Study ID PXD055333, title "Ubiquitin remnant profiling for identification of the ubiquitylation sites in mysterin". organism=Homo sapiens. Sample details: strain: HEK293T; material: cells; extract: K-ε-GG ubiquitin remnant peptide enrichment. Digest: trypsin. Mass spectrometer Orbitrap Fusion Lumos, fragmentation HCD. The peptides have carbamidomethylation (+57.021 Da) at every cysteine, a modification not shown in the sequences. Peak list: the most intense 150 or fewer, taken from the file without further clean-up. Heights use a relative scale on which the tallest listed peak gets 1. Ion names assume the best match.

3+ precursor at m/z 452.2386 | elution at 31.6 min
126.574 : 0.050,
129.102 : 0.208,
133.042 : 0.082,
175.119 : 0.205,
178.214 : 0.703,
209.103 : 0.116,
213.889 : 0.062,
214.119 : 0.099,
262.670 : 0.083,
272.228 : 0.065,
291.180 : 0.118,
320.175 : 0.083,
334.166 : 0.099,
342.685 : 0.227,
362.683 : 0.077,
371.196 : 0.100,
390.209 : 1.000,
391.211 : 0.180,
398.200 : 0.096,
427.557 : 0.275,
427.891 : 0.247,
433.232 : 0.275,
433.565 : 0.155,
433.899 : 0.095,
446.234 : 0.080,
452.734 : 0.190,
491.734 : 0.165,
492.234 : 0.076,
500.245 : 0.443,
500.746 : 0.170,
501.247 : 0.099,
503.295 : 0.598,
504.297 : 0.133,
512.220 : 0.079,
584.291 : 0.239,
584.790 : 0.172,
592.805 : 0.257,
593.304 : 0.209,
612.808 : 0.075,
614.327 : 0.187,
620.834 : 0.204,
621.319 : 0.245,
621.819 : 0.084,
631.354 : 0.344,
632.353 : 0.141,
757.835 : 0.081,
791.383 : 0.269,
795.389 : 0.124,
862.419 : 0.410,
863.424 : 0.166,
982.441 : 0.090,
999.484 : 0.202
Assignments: 175.119 [y1 +R], 390.209 [y3 +SQ], 503.295 [y4 +L], 631.354 [y5 +Q], 791.383 [y6 +C], 862.419 [y7 +A], 999.484 [y8 +H], 500.245 [y8²⁺], 621.319 [y9²⁺ +K(+114.04)], 362.683 [b5²⁺], 614.327 [y5-NH3], 982.441 [y8-NH3], 491.734 [y8-NH3²⁺], 612.808 [y9-NH3²⁺], 446.234 [precursor-H2O³⁺], 209.103 [internal-HA], 133.042 [immonium C(cam)], 391.211 [y3+i], 492.234 [y8-NH3²⁺+i], 500.746 [y8²⁺+i], 501.247 [y8²⁺+2i], 504.297 [y4+i], 621.819 [y9²⁺+i], 632.353 [y5+i], 863.424 [y7+i]
Potential peptides:
  IK(+114.04)HACQLSQR | 99%
Modified residues: a diglycine remnant of ubiquitin on K2
Chemical formula: C55H95N21O17S
Explained intensity: 55%
Cleavages seen: 8 of 9
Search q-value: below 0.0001
Precursor neutral mass: 1353.694 Da